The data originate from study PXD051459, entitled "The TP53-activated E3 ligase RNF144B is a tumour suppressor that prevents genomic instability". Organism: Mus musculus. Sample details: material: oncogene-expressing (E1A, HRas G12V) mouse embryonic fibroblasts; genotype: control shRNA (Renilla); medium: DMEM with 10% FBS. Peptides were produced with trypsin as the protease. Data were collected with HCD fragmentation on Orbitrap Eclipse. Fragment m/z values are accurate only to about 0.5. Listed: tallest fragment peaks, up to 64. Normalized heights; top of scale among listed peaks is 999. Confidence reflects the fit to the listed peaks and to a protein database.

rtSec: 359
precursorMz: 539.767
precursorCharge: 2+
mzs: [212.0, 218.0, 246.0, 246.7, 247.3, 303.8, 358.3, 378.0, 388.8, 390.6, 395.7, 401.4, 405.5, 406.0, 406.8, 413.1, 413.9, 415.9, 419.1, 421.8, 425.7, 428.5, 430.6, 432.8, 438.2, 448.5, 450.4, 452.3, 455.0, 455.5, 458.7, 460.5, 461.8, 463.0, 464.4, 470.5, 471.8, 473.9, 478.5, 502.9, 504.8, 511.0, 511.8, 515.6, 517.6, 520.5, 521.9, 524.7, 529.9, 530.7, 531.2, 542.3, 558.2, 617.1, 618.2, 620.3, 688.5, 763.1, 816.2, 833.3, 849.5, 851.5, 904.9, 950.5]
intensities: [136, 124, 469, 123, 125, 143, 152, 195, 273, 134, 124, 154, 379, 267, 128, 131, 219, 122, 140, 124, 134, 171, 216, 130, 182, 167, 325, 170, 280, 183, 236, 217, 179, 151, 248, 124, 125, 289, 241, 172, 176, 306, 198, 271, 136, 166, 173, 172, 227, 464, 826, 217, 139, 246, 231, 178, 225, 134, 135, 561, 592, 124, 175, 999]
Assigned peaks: y2 +VK 246.0, y7 849.5, y8 +T 950.5, b7 833.3, y3-NH3 358.3, b5-NH3 558.2, parent-H2O²⁺ 531.2
Likeliest peptide: KTDTEEEVK - 0.85; something unlisted - 0.15
Elemental formula: C44H75N11O20 | Theoretical neutral mass: 1077.5190 Da | Matched intensity: 25% | Cleavages seen: 3 of 8 | From protein: Rab GTPase-binding effector protein 1 (Rabep1, O35551) | Residues: 337-345 | Neutral mass: 1077.519 Da | Stretches of unproven order: D3-E7, V8-K9